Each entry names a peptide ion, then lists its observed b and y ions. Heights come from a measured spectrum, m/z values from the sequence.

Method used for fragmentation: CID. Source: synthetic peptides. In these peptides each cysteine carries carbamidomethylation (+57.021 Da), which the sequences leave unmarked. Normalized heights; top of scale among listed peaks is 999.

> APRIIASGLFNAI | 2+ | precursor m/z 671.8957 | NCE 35
203.139	4 [y2];
317.182	19 [y3];
325.198	17 [b3];
355.221	3 [b7^2];
438.282	13 [b4];
440.274	12 [b9^2];
464.250	41 [y4];
513.808	33 [b10^2];
551.366	126 [b5];
570.830	230 [b11^2];
577.334	21 [y5];
606.348	999 [b12^2];
622.404	105 [b6];
634.356	27 [y6];
636.377	17 [y12^2];
709.436	46 [b7];
721.388	46 [y7];
766.457	28 [b8];
792.425	77 [y8];
879.541	167 [b9];
905.509	16 [y9];
1018.593	13 [y10];
1026.609	134 [b10];
1140.652	29 [b11];
1174.694	2 [y11];
1211.690	10 [b12]

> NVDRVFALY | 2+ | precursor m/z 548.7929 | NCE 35
182.081	259 [y1];
214.119	40 [b2];
243.127	4 [b4^2];
295.165	190 [y2];
329.146	11 [b3];
366.195	97 [b6^2];
366.202	97 [y3];
384.724	11 [y6^2];
401.714	113 [b7^2];
442.237	4 [y7^2];
458.256	999 [b8^2];
485.247	26 [b4];
491.771	8 [y8^2];
513.271	80 [y4];
584.315	113 [b5];
612.339	16 [y5];
731.383	244 [b6];
768.440	43 [y6];
802.421	449 [b7];
883.467	174 [y7];
915.505	759 [b8];
982.536	1 [y8]

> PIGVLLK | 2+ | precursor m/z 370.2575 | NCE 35
147.113	52 [y1];
211.144	150 [b2];
260.197	26 [y2];
265.189	1 [y5^2];
268.166	13 [b3];
321.731	3 [y6^2];
373.281	3 [y3];
472.349	13 [y4];
480.318	64 [b5];
529.371	999 [y5];
593.402	74 [b6];
642.455	180 [y6]

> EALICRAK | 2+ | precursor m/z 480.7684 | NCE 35
147.113	28 [y1];
201.087	211 [b2];
218.150	32 [y2];
314.171	203 [b3];
324.187	170 [y5^2];
372.197	24 [b6^2];
374.251	124 [y3];
380.729	699 [y6^2];
407.716	4 [b7^2];
416.247	426 [y7^2];
427.255	44 [b4];
534.282	999 [y4];
587.286	5 [b5];
647.366	657 [y5];
743.387	53 [b6];
760.450	206 [y6];
814.424	162 [b7];
831.487	11 [y7]

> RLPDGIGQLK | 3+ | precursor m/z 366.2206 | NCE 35
147.113	12 [y1];
184.126	2 [b3^2];
223.142	42 [y4^2];
241.640	9 [b4^2];
260.197	14 [y2];
270.150	24 [b5^2];
270.192	24 [b2];
279.684	28 [y5^2];
308.195	25 [y6^2];
326.692	161 [b6^2];
355.203	20 [b7^2];
388.255	11 [y3];
414.235	6 [y8^2];
419.233	3 [b8^2];
445.277	999 [y4];
475.775	24 [b9^2];
482.272	26 [b4];
539.294	140 [b5];
558.361	10 [y5];
615.382	5 [y6];
652.378	4 [b6];
709.399	1 [b7];
730.409	1 [y7];
837.458	1 [b8]

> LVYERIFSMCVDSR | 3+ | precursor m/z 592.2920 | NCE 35
175.119	6 [y1];
189.093	3 [y3^2];
213.160	55 [b2];
238.627	1 [y4^2];
262.151	37 [y2];
331.187	12 [b5^2];
376.223	16 [b3];
377.178	29 [y3];
384.162	24 [y6^2];
427.678	25 [y7^2];
461.263	68 [b7^2];
476.246	50 [y4];
501.213	35 [y8^2];
504.779	25 [b8^2];
505.266	30 [b4];
557.755	24 [y9^2];
570.299	127 [b9^2];
635.805	26 [y10^2];
636.277	99 [y5];
650.315	21 [b10^2];
661.367	20 [b5];
699.849	18 [b11^2];
700.326	61 [y11^2];
757.363	85 [b12^2];
767.317	38 [y6];
774.451	38 [b6];
781.858	999 [y12^2];
800.879	18 [b13^2];
831.392	46 [y13^2];
854.349	57 [y7];
921.519	32 [b7];
1001.418	9 [y8];
1008.551	19 [b8];
1114.502	3 [y9];
1139.592	11 [b9];
1299.622	1 [b10]

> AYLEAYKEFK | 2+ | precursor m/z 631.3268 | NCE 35
235.108	331 [b2];
294.181	650 [y2];
348.192	157 [b3];
357.695	3 [y5^2];
393.213	18 [y6^2];
420.219	5 [b7^2];
423.224	108 [y3];
457.735	74 [y7^2];
477.234	103 [b4];
484.740	11 [b8^2];
514.277	999 [y8^2];
548.271	96 [b5];
551.319	182 [y4];
595.808	166 [y9^2];
711.335	154 [b6];
714.382	436 [y5];
785.419	771 [y6];
839.430	72 [b7];
914.462	875 [y7];
968.472	959 [b8];
1027.546	595 [y8];
1115.541	200 [b9];
1190.609	7 [y9]

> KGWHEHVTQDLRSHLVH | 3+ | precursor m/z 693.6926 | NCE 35
253.148	8 [y4^2];
255.135	20 [b4^2];
255.145	20 [y2];
368.229	9 [y3];
372.203	10 [b3];
388.185	2 [b6^2];
431.256	148 [y7^2];
437.720	13 [b7^2];
488.243	7 [b8^2];
505.288	10 [y4];
509.262	14 [b4];
552.273	9 [b9^2];
592.320	15 [y5];
603.323	29 [y10^2];
609.786	17 [b10^2];
638.305	32 [b5];
652.857	29 [y11^2];
666.328	47 [b11^2];
721.387	44 [y12^2];
744.379	23 [b12^2];
748.421	6 [y6];
775.363	7 [b6];
785.908	28 [y13^2];
787.895	4 [b13^2];
854.437	30 [y14^2];
856.424	70 [b14^2];
861.505	12 [y7];
874.432	12 [b7];
912.966	251 [b15^2];
947.477	32 [y15^2];
962.500	999 [b16^2];
975.988	41 [y16^2];
976.532	48 [y8];
1103.538	9 [b9];
1104.591	5 [y9];
1205.639	5 [y10];
1218.565	79 [b10];
1304.707	1 [y11];
1331.649	1 [b11];
1441.766	1 [y12];
1487.750	1 [b12];
1574.782	1 [b13]

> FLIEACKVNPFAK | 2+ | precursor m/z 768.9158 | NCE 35
218.150	16 [y2];
261.160	210 [b2];
338.195	4 [y6^2];
365.218	45 [y3];
374.244	70 [b3];
402.242	12 [y7^2];
462.271	498 [y4];
481.262	4 [b8^2];
482.258	41 [y8^2];
503.286	80 [b4];
517.776	132 [y9^2];
538.284	18 [b9^2];
574.324	125 [b5];
576.314	368 [y5];
582.298	295 [y10^2];
586.810	24 [b10^2];
638.840	999 [y11^2];
660.344	14 [b11^2];
675.382	346 [y6];
695.382	174 [y12^2];
695.863	174 [b12^2];
734.354	90 [b6];
803.477	256 [y7];
862.449	82 [b7];
961.518	268 [b8];
963.508	592 [y8];
1034.545	589 [y9];
1075.560	404 [b9];
1163.588	447 [y10];
1172.613	25 [b10];
1276.672	209 [y11];
1319.682	95 [b11];
1389.756	3 [y12];
1390.719	108 [b12]

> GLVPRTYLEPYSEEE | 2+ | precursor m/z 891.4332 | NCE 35
270.181	8 [b3];
277.103	17 [y2];
367.234	4 [b4];
406.146	8 [y3];
493.178	40 [y4];
515.290	2 [b9^2];
523.335	12 [b5];
563.816	2 [b10^2];
624.383	28 [b6];
645.348	14 [b11^2];
656.241	29 [y5];
688.864	15 [b12^2];
708.320	6 [y11^2];
753.294	925 [y6];
753.385	925 [b13^2];
756.846	695 [y12^2];
787.446	60 [b7];
806.380	101 [y13^2];
817.907	309 [b14^2];
862.923	7 [y14^2];
882.336	290 [y7];
900.530	174 [b8];
995.420	49 [y8];
1029.573	999 [b9];
1126.625	55 [b10];
1158.484	21 [y9];
1259.531	12 [y10];
1289.689	122 [b11];
1376.721	59 [b12];
1415.633	7 [y11];
1505.763	84 [b13];
1512.685	122 [y12];
1611.754	3 [y13];
1634.806	2 [b14]

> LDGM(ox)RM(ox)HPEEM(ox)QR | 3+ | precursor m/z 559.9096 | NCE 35
175.119	6 [y1];
229.118	33 [b2];
286.140	8 [b3];
303.178	15 [y2];
368.659	4 [b6^2];
403.179	999 [y6^2];
433.175	6 [b4];
437.189	127 [b7^2];
450.213	34 [y3];
471.709	26 [y7^2];
550.237	79 [b9^2];
579.255	105 [y4];
589.276	7 [b5];
614.758	25 [b10^2];
623.277	3 [y9^2];
688.276	16 [b11^2];
696.794	3 [y10^2];
708.298	85 [y5];
725.305	47 [y11^2];
736.312	14 [b6];
752.305	32 [b12^2];
782.819	71 [y12^2];
805.351	235 [y6];
873.371	350 [b7]